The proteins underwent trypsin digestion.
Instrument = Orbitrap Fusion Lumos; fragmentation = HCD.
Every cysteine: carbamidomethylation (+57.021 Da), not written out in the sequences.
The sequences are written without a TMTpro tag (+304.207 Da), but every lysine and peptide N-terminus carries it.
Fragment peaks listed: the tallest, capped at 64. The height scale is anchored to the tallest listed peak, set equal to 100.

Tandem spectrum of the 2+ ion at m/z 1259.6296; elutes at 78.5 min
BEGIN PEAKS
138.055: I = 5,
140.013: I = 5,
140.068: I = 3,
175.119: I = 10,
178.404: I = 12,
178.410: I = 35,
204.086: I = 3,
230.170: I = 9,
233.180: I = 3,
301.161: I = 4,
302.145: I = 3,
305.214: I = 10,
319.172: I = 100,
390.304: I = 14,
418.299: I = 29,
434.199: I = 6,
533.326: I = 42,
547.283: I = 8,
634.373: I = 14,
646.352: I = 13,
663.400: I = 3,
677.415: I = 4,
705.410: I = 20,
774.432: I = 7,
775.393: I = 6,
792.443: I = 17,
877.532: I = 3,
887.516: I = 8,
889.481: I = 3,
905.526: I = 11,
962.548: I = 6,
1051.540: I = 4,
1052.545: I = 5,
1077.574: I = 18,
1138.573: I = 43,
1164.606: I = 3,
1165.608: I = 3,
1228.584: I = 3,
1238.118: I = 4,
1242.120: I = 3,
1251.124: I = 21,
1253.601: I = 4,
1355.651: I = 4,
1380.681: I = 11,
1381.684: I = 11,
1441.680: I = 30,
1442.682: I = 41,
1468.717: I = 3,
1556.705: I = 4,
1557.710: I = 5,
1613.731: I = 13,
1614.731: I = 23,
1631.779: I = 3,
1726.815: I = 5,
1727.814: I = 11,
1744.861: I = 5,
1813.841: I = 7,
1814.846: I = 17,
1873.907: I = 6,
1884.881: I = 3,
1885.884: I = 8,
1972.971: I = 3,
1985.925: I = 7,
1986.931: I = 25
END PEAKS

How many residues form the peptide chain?
Peptide length = 21 residues.

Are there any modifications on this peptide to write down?
No modifications to list.

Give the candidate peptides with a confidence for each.
IDTASLGDSTDSYIEVLDGSR
Confidence: 99%

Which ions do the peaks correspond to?
175.119 y1, 301.161 y3-H2O, 302.145 y3-NH3, 305.214 intact tag, 319.172 y3, 390.304 a1, 418.299 b1, 434.199 y4, 533.326 b2, 547.283 y5, 634.373 b3, 646.352 y6, 677.415 a4, 705.410 b4, 774.432 b5-H2O, 775.393 y7, 792.443 b5, 877.532 a6, 887.516 b6-H2O, 905.526 b6, 962.548 b7, 1051.540 y9, 1052.545 y9 13C, 1077.574 b8, 1138.573 y10, 1164.606 b9, 1165.608 b9 13C, 1251.124 p-NH3(2+), 1253.601 y11, 1380.681 b11, 1381.684 b11 13C, 1441.680 y13, 1442.682 y13 13C, 1556.705 y14, 1557.710 y14 13C, 1613.731 y15, 1614.731 y15 13C, 1726.815 y16, 1813.841 y17, 1884.881 y18, 1985.925 y19

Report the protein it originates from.
Transcription elongation factor SPT6 (SUPT6H, Q7KZ85), residues 1037 to 1057.